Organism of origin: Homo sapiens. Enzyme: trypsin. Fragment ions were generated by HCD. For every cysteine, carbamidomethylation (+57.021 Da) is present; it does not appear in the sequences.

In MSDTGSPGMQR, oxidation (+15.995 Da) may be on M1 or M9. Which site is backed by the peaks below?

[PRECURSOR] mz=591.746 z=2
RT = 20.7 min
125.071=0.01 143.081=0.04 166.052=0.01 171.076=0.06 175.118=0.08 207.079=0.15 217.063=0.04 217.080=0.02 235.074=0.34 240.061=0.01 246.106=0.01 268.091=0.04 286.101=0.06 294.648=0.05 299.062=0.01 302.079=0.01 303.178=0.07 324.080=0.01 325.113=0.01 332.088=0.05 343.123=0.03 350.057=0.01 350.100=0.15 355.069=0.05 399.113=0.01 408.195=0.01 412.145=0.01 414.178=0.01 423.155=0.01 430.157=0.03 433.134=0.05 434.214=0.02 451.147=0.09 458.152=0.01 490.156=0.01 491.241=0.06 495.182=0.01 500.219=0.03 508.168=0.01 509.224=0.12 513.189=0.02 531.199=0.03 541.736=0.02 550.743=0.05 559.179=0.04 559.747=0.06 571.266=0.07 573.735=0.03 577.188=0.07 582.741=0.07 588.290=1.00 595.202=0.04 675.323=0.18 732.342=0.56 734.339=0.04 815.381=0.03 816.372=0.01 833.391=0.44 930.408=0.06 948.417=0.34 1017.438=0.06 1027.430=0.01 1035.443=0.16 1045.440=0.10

A modification at M1 accounts for y5 at 588.290, y7 at 732.342 and y8 at 833.391, whereas one at M9 does not. Site assignment: M1 (M[+15.9949]SDTGSPGMQR).

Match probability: 99%
Assigned peaks: 171.076 = b2-CH4SO, 175.118 = y1, 207.079 = a2, 217.063 = b2-H2O, 217.080 = internal-DT, 235.074 = b2, 246.106 = internal-TGS, 286.101 = b3-CH4SO, 294.648 = y5++, 303.178 = y2, 332.088 = b3-H2O, 350.100 = b3, 408.195 = y8-H2O++, 414.178 = internal-PGMQ, 423.155 = a4, 433.134 = b4-H2O, 434.214 = y3, 451.147 = b4, 490.156 = b5-H2O, 491.241 = y4, 508.168 = b5, 509.224 = y10-H2O++, 531.199 = b6-CH4SO, 559.747 = p-CH4SO++, 571.266 = y5-NH3, 577.188 = b6-H2O, 582.741 = p-H2O++, 588.290 = y5, 595.202 = b6, 675.323 = y6, 732.342 = y7, 815.381 = y8-H2O, 833.391 = y8, 930.408 = y9-H2O, 948.417 = y9, 1017.438 = y10-H2O, 1035.443 = y10